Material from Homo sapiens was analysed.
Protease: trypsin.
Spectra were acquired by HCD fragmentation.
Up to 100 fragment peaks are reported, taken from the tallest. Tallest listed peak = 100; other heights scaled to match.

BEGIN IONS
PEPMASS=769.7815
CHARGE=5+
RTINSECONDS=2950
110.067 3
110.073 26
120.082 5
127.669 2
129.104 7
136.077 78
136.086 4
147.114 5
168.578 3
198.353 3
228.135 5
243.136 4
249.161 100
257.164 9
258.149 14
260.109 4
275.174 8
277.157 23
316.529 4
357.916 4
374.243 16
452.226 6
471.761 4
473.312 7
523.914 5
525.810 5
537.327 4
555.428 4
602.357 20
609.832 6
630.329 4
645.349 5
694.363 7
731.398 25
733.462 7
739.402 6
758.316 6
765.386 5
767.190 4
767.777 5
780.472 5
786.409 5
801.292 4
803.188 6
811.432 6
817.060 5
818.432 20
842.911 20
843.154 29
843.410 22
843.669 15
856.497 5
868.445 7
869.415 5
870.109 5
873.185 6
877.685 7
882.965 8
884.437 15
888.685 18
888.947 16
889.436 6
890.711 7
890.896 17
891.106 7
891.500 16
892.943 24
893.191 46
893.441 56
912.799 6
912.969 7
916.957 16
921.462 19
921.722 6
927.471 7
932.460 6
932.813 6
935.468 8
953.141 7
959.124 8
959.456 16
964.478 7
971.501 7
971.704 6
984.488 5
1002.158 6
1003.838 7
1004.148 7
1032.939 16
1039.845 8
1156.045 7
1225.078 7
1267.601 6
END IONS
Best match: YISIHNLEASLGVHTYELAMNHLGDM[Oxidation]TSEEVVQK
Posterior probability: 50%
Other possibilities: YISIHNLEASLGVHTYELAM[Oxidation]NHLGDMTSEEVVQK, probability 35%
These differ only in where the modification sits.
Protein match: Cathepsin K (CTSK, P43235)
Protein positions: 56-89
Organism: Homo sapiens
Peak labels (best match):
110.073: imm. H
129.104: y1-H2O
136.077: imm. Y
147.114: y1
249.161: a2
257.164: y2-H2O
258.149: y2-NH3
275.174: y2
277.157: b2
374.243: y3
452.226: int. SIHN
473.312: y4
602.357: y5
731.398: y6
818.432: y7
927.471: y17-CH4SO^2
959.124: y26^3
959.456: y17^2
964.478: b17^2
1002.158: y27^3
1039.845: y28^3
1156.045: y20^2